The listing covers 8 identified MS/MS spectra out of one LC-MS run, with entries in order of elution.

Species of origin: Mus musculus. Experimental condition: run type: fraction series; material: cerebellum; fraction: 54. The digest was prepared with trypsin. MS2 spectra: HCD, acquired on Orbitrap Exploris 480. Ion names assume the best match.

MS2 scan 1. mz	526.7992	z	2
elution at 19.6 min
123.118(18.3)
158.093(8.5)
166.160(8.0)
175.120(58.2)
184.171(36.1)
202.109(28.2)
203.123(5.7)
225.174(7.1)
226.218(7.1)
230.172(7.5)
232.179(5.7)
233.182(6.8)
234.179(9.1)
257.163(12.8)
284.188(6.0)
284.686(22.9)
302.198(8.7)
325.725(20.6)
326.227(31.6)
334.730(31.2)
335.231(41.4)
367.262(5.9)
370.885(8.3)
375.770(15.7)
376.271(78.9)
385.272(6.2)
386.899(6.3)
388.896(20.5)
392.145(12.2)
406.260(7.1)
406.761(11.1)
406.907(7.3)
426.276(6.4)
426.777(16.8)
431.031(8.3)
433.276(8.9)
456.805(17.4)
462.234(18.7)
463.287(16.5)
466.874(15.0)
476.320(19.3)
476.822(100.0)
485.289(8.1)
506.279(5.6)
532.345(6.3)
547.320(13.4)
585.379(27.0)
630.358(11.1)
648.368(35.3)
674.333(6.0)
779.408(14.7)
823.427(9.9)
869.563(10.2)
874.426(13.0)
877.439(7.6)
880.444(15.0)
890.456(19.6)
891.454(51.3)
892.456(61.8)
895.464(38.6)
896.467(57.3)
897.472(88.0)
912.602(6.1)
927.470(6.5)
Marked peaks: 175.120 -> y1 | 506.279 -> y4 | 547.320 -> b3 | 648.368 -> b4 | 779.408 -> b5 | 158.093 -> y1-NH3 | 257.163 -> y2-NH3 | 674.333 -> y6-NH3 | 630.358 -> b4-H2O
Proposed peptides:
1. (tmtpro)-GNATMVR (prob. 0.90)
Formula: C37[13C]7H78N12[15N]2O13S | Calculated monoisotopic mass: 1051.5769 Da | Precursor error: +6.6 ppm | Share of listed intensity explained: 13%

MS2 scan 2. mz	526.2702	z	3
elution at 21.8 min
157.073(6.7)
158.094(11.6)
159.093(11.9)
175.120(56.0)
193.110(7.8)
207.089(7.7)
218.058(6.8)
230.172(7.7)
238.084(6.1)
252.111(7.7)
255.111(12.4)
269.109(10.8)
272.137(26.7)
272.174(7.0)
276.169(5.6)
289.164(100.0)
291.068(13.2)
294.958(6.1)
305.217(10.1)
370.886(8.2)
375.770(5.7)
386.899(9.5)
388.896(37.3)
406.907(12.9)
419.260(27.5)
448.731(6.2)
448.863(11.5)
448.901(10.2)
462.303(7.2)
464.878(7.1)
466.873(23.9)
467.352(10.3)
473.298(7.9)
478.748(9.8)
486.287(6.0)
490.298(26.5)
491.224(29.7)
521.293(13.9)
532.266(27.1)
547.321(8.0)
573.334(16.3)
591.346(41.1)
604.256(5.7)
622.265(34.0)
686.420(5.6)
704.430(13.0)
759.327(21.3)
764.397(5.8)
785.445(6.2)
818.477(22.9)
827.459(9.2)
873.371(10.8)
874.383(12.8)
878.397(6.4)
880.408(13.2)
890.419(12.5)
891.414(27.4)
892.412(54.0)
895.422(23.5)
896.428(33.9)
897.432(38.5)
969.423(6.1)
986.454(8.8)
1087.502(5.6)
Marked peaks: 175.120 -> y1 | 289.164 -> y2 | 491.224 -> y4 | 622.265 -> y5 | 759.327 -> y6 | 873.371 -> y7 | 986.454 -> y8 | 1087.502 -> y9 | 419.260 -> b1 | 490.298 -> b2 | 591.346 -> b3 | 704.430 -> b4 | 818.477 -> b5 | 158.094 -> y1-NH3 | 272.137 -> y2-NH3 | 604.256 -> y5-H2O | 969.423 -> y8-NH3 | 573.334 -> b3-H2O | 686.420 -> b4-H2O | 462.303 -> a2 | 252.111 -> internal NH | 269.109 -> internal HM | 305.217 -> whole tag
Proposed peptides:
1. (tmtpro)-NATLNHMSDNR (prob. 0.99)
Formula: C57[13C]7H106N20[15N]2O22S | Calculated monoisotopic mass: 1575.7748 Da | Precursor error: +8.8 ppm | Share of listed intensity explained: 48% | Source protein: Bridge-like lipid transfer protein family member 3B (Bltp3b, A2RSJ4)

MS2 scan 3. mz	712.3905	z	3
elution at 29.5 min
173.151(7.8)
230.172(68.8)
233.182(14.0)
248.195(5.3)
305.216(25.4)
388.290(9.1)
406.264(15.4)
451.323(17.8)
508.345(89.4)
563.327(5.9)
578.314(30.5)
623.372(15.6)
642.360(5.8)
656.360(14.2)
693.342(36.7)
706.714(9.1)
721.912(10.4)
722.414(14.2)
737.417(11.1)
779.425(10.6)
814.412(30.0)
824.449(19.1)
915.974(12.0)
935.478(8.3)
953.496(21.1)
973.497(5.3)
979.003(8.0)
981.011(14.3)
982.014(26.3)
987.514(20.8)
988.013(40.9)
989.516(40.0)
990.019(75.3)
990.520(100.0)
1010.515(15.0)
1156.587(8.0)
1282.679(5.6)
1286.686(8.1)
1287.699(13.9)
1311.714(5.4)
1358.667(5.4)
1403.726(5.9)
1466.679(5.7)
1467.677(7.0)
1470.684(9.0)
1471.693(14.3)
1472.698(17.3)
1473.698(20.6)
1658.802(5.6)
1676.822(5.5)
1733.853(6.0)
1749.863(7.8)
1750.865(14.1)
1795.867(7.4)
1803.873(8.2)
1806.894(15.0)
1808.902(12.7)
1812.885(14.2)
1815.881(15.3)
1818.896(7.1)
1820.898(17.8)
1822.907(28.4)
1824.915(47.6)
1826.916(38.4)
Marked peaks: 451.323 -> y1 | 508.345 -> y2 | 623.372 -> y3 | 737.417 -> y4 | 824.449 -> y5 | 953.496 -> y6 | 1010.515 -> y7 | 721.912 -> y8++ | 779.425 -> y9++ | 406.264 -> b1 | 578.314 -> b3 | 693.342 -> b4 | 563.327 -> b5++ | 1311.714 -> b7 | 656.360 -> b7++ | 814.412 -> b10++ | 935.478 -> y6-H2O | 706.714 -> p-NH3+++ | 305.216 -> whole tag | 722.414 -> y8++ iso1
Proposed peptides:
1. (tmtpro)-TGDDK(tmtpro)GESNDGK(tmtpro) (prob. 0.99)
Formula: C70[13C]21H150N18[15N]6O33 | Calculated monoisotopic mass: 2134.1324 Da | Precursor error: +8.1 ppm | Share of listed intensity explained: 33% | Source protein: Tyrosine-protein phosphatase non-receptor type 11 (Ptpn11, P35235)

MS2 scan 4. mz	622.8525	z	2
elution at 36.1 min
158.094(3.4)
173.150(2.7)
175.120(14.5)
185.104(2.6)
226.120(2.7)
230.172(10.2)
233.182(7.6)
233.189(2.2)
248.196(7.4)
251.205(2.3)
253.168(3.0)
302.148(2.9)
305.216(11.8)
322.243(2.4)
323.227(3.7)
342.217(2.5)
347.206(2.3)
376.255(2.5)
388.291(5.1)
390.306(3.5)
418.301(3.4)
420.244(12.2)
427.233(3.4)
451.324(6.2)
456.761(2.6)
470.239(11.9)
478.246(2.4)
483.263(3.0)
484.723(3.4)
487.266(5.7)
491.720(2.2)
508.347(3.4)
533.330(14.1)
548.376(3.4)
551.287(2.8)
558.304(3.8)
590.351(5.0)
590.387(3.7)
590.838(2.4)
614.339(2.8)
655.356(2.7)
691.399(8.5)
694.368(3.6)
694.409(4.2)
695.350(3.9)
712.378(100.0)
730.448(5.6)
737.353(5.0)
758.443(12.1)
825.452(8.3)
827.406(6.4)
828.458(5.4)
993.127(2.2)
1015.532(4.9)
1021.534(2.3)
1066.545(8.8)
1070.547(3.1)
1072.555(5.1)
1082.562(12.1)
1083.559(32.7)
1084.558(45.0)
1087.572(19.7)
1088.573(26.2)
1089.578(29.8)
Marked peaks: 175.120 -> y1 | 487.266 -> y5 | 558.304 -> y6 | 655.356 -> y7 | 712.378 -> y8 | 827.406 -> y9 | 418.301 -> b1 | 533.330 -> b2 | 590.351 -> b3 | 758.443 -> b5 | 158.094 -> y1-NH3 | 302.148 -> y3-NH3 | 470.239 -> y5-NH3 | 694.368 -> y8-H2O | 695.350 -> y8-NH3 | 390.306 -> a1 | 730.448 -> a5 | 614.339 -> p-NH3++ | 226.120 -> internal GPA | 305.216 -> whole tag
Proposed peptides:
1. (tmtpro)-LDGPAPAGSR (prob. 0.99)
Formula: C47[13C]7H90N14[15N]2O17 | Calculated monoisotopic mass: 1243.6845 Da | Precursor error: +4.7 ppm | Share of listed intensity explained: 40% | Source protein: Adenomatous polyposis coli protein 2 (Apc2, Q9Z1K7)

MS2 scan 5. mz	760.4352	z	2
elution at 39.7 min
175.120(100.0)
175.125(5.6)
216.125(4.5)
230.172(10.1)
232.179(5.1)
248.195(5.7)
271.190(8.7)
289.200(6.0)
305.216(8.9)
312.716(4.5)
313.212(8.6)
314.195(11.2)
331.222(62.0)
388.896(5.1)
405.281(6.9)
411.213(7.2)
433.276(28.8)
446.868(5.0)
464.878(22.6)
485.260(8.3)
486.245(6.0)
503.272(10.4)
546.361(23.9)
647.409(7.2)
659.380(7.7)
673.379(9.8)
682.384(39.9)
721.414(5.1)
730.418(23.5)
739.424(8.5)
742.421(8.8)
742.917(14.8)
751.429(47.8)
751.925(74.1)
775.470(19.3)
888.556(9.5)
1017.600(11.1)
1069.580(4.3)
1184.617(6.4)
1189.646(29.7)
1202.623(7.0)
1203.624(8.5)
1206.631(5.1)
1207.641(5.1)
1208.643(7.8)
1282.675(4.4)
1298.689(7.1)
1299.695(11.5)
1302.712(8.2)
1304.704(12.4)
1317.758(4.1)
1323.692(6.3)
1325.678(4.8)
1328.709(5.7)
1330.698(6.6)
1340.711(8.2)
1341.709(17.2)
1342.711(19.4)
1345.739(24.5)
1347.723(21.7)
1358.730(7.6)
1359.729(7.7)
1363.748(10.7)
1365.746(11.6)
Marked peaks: 175.120 -> y1 | 331.222 -> y2 | 503.272 -> y4 | 433.276 -> b1 | 546.361 -> b2 | 647.409 -> b3 | 775.470 -> b4 | 888.556 -> b5 | 1017.600 -> b6 | 1189.646 -> b8 | 1345.739 -> b9 | 673.379 -> b9++ | 313.212 -> y2-H2O | 314.195 -> y2-NH3 | 485.260 -> y4-H2O | 486.245 -> y4-NH3 | 1069.580 -> y9-H2O | 405.281 -> a1 | 1317.758 -> a9 | 751.429 -> p-H2O++ | 751.925 -> p-NH3++ | 305.216 -> whole tag
Proposed peptides:
1. (tmtpro)-QITQLEGDRR (prob. 0.99)
Formula: C57[13C]7H111N19[15N]2O21 | Calculated monoisotopic mass: 1518.8439 Da | Precursor error: +7.9 ppm | Share of listed intensity explained: 56% | Source protein: Syntaxin-8 (Stx8, O88983)

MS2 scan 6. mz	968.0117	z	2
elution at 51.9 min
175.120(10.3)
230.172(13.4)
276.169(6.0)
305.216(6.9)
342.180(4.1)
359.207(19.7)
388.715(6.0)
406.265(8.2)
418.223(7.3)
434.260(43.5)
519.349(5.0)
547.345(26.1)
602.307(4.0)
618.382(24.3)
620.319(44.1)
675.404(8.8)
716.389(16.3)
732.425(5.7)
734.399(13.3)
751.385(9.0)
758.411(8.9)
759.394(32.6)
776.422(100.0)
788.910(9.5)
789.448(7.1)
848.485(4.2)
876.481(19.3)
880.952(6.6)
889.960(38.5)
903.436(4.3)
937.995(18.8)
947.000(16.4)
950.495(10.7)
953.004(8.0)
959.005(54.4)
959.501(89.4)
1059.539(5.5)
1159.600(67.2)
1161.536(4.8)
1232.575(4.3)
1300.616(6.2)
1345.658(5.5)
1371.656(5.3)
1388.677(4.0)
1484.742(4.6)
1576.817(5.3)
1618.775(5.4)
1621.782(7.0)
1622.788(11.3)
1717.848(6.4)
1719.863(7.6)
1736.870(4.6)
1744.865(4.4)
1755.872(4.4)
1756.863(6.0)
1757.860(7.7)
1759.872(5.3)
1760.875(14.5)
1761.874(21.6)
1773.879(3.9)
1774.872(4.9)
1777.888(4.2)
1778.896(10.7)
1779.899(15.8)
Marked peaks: 175.120 -> y1 | 359.207 -> y3 | 776.422 -> y7 | 1059.539 -> y10 | 602.307 -> y12++ | 1388.677 -> y15 | 751.385 -> y16++ | 434.260 -> b1 | 547.345 -> b2 | 618.382 -> b3 | 675.404 -> b4 | 732.425 -> b5 | 789.448 -> b6 | 876.481 -> b7 | 1159.600 -> b10 | 1576.817 -> b14 | 788.910 -> b14++ | 880.952 -> b16++ | 342.180 -> y3-NH3 | 758.411 -> y7-H2O | 759.394 -> y7-NH3 | 1300.616 -> y14-NH3 | 1371.656 -> y15-NH3 | 1484.742 -> y16-NH3 | 406.265 -> a1 | 519.349 -> a2 | 848.485 -> a7 | 959.005 -> p-H2O++ | 959.501 -> p-NH3++ | 418.223 -> internal GGFR | 305.216 -> whole tag
Proposed peptides:
1. (tmtpro)-ELAGGGSPADGGFRPSR (prob. 0.99)
Formula: C76[13C]7H132N24[15N]2O27 | Calculated monoisotopic mass: 1933.9931 Da | Precursor error: +8.1 ppm | Share of listed intensity explained: 63% | Source protein: NAD kinase 2, mitochondrial (Nadk2, Q8C5H8)

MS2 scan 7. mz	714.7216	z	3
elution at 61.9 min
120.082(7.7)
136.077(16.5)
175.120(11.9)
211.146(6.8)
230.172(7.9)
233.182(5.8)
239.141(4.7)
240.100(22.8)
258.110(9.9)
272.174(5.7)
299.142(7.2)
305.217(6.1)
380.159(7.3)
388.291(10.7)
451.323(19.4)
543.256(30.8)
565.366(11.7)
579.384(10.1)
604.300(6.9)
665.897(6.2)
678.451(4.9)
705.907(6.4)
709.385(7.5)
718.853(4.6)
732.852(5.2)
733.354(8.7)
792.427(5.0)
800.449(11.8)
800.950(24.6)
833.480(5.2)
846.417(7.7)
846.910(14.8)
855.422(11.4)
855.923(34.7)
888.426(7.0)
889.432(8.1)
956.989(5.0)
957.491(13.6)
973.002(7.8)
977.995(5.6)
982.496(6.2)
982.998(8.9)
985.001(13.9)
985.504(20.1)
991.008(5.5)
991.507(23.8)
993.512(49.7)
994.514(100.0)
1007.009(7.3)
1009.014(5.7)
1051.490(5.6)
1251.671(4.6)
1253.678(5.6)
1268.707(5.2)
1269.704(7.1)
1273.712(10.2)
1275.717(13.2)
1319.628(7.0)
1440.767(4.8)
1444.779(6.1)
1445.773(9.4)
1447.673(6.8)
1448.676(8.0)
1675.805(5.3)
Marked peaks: 451.323 -> y1 | 565.366 -> y2 | 678.451 -> y3 | 800.449 -> y10++ | 258.110 -> b2 | 543.256 -> b4 | 888.426 -> b7 | 1051.490 -> b8 | 604.300 -> b9++ | 732.852 -> b11++ | 846.417 -> b13++ | 240.100 -> b2-H2O | 1447.673 -> b11-NH3 | 120.082 -> imm F | 136.077 -> imm Y | 305.217 -> whole tag | 733.354 -> b11++ iso1 | 1448.676 -> b11-NH3 iso1
Proposed peptides:
1. (ac)-SQERPTFYRQELNK(tmtpro) (prob. 0.99)
Formula: C88[13C]7H149N25[15N]2O29 | Calculated monoisotopic mass: 2141.1190 Da | Precursor error: +11.2 ppm | Share of listed intensity explained: 26% | Source protein: Mitogen-activated protein kinase 14 (Mapk14, P47811)

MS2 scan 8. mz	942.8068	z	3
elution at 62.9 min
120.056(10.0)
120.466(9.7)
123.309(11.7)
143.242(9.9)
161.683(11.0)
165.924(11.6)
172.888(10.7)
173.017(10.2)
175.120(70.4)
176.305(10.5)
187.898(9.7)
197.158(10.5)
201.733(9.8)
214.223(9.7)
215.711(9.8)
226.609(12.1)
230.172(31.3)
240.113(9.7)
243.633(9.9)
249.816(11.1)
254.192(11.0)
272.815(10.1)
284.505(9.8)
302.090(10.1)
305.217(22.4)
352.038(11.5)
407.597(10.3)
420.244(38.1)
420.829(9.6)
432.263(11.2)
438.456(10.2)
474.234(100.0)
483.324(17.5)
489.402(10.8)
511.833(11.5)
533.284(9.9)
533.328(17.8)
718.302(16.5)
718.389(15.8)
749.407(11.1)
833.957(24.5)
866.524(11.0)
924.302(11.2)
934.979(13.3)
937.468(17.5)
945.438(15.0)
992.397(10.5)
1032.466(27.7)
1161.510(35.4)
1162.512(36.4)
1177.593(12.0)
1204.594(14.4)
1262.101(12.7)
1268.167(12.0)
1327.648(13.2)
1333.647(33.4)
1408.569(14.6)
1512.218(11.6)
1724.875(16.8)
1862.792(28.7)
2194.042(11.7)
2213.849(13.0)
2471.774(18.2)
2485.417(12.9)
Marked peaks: 175.120 -> y1 | 474.234 -> y4 | 718.302 -> y6 | 945.438 -> y9 | 1032.466 -> y10 | 1161.510 -> y11 | 420.244 -> b1 | 533.328 -> b2 | 483.324 -> b3++ | 511.833 -> b4++ | 305.217 -> whole tag | 1162.512 -> y11 iso1
Proposed peptides:
1. (tmtpro)-DLK(tmtpro)GPSSQEDESGGLEDSPDR (prob. 0.99)
Formula: C104[13C]14H190N28[15N]4O47 | Calculated monoisotopic mass: 2825.3812 Da | Precursor error: +6.1 ppm | Share of listed intensity explained: 38% | Source protein: Band 4.1-like protein 1 (Epb41l1, Q9Z2H5)